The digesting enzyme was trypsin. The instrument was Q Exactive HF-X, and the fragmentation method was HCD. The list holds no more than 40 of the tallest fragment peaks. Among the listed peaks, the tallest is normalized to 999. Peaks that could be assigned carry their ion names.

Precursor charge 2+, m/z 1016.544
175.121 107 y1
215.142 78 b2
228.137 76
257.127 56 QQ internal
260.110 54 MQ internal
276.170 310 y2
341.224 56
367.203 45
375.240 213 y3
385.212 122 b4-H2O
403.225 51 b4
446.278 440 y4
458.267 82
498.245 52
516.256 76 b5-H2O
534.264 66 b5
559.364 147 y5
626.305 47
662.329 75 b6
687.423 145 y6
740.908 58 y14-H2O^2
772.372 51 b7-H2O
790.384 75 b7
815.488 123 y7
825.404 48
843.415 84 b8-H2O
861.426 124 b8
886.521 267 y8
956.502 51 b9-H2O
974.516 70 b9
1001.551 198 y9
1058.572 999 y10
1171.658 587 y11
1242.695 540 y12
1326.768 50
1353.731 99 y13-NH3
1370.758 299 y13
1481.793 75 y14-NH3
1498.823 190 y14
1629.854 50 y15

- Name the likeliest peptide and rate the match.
  LTSTMQQALGDAQQIAVTR - firm

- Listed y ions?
  y1, y2, y3, y4, y5, y6, y7, y8, y9, y10, y11, y12, y13, y14 and y15.

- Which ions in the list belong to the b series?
  b2, b4, b5, b6, b7, b8 and b9.